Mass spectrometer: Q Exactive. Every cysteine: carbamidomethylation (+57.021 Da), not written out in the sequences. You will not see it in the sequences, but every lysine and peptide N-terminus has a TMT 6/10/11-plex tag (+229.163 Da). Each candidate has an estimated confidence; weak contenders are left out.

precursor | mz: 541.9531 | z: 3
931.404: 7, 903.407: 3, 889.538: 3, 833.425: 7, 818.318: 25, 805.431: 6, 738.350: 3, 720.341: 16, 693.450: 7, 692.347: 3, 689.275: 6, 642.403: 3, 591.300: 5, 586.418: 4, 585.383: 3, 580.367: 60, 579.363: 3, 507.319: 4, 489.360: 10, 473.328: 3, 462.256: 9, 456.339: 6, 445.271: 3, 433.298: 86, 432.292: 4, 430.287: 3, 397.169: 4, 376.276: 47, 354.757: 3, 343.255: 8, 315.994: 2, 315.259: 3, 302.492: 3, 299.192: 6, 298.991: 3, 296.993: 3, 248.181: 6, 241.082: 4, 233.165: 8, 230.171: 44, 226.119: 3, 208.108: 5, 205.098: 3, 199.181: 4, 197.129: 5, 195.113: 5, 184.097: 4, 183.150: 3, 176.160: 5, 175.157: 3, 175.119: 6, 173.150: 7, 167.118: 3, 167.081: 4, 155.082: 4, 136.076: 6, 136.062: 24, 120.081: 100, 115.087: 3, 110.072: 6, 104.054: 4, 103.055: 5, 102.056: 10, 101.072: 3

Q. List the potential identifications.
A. S[Phospho]YEEIIFGK
Estimated probability: 0.99

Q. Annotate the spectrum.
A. y1 = 376.28, y2 = 433.30, y3 = 580.37, y4 = 693.45, b1 = 397.17, b3 = 689.28, b4 = 818.32, b5 = 931.40, b2-H3PO4 = 462.26, b3-H3PO4 = 591.30, b4-H3PO4 = 720.34, b5-H3PO4 = 833.43, a5 = 903.41, internal FG = 205.10, immonium E = 102.06, immonium F = 120.08, immonium Y = 136.08, intact tag = 230.17

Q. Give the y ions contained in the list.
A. y1, y2, y3 and y4.

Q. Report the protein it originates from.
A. Transcription factor HIVEP2 (HIVEP2, P31629), residues 420 to 428.